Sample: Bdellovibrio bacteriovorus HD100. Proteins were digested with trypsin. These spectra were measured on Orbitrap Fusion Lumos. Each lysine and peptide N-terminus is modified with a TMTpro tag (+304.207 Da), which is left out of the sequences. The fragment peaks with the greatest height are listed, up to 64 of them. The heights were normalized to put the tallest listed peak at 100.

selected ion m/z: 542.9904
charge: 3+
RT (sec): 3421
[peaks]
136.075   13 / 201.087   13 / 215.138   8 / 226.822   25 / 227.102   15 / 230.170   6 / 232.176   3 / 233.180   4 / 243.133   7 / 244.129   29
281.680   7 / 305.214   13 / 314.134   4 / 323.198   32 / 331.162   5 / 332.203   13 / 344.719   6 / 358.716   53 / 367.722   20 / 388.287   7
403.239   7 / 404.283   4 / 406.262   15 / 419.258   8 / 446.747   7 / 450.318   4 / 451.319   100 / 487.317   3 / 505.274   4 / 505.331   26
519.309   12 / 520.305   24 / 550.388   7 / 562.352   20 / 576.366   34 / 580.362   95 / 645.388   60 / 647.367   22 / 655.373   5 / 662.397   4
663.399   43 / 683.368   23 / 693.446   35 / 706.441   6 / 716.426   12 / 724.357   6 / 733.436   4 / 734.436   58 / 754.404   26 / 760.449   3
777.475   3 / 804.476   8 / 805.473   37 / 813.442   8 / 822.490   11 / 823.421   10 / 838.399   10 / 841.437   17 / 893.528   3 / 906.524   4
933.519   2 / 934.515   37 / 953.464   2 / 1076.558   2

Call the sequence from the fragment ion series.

Neutral precursor mass: 1625.949 Da, from m/z 542.9904 at charge 3+.

y ions in order from the C-terminus, measured from water plus a proton (19.018):
y1 451.319: +432.301 = K(+304.21)
y2 580.362: +129.043 = E
y3 693.446: +113.084 = L/I
y4 822.490: +129.044 = E
y5 893.528: +71.038 = A
Subtracting the last y ion from MH+: 733.43 = unidentified residues

b ladder, read from the N-terminal end, beginning with a proton (1.007):
b1 406.262: +405.255 = T with the terminal +304.21
b2 505.331: +99.069 = V
b3 576.366: +71.035 = A
b4 663.399: +87.033 = S
b5 734.436: +71.037 = A
b6 805.473: +71.037 = A
b7 934.515: +129.042 = E
Subtracting water and the last b ion from MH+: 674.43 = unidentified residues

So the match is TVASAAELEK, and its mass works out to 1625.949 Da. Note that the steps do not separate L from I.

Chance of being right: 0.99
Marked peaks:
201.087 → internal AE
215.138 → internal EL-28
243.133 → internal EL
281.680 → y2-18^2+
305.214 → intact tag
403.239 → y4-17^2+
406.262 → b1
451.319 → y1
487.317 → b2-18
505.331 → b2
562.352 → y2-18
576.366 → b3
580.362 → y2
645.388 → b4-18
663.399 → b4
693.446 → y3
706.441 → a5
716.426 → b5-18
734.436 → b5
777.475 → a6
804.476 → y4-18
805.473 → b6
822.490 → y4
893.528 → y5
906.524 → a7
934.515 → b7